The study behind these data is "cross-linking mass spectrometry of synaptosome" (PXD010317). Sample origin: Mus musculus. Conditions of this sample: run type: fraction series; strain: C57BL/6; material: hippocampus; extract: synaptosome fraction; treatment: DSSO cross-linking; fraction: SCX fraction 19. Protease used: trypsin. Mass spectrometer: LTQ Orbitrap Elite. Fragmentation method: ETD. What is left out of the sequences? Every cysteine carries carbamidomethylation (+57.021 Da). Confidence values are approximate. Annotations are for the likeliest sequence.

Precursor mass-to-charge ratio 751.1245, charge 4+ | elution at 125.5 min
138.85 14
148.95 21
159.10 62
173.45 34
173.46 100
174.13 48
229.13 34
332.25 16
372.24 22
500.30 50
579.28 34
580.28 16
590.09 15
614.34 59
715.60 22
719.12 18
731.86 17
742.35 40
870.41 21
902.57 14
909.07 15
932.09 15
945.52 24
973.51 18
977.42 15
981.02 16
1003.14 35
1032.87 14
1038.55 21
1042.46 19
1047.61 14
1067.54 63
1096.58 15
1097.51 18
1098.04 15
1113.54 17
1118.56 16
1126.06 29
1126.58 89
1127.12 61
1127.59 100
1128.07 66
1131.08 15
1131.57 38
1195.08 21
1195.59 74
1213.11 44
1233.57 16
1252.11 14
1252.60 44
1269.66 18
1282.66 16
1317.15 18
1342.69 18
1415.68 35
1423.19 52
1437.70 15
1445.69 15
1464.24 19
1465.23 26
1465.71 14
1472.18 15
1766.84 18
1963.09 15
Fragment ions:
159.10 z1
174.13 c1
372.24 c3
500.30 c4
579.28 z4
614.34 c5
742.35 z5
870.41 z6
981.02 c17²⁺
1042.46 z8
1131.08 c20²⁺
1131.57 c20²⁺+i
1195.08 z20²⁺
1252.11 z21²⁺
1342.69 c23²⁺
Proposed sequence: RTPQNVPYQDLPHLVNADGQYLFCR
Probability: 0.99
Alternatives: n/a
Modifications: only the fixed ones
Formula: C133H201N39O39S
Calculated monoisotopic mass: 3000.4665 Da
Mass error: +0.8 ppm
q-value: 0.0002
Source protein: Monoglyceride lipase (Mgll, O35678)
Residues: 9-33
Species: Mus musculus
Order taken from the database: T2-P3, V6-A17, D18-G19, L22-F23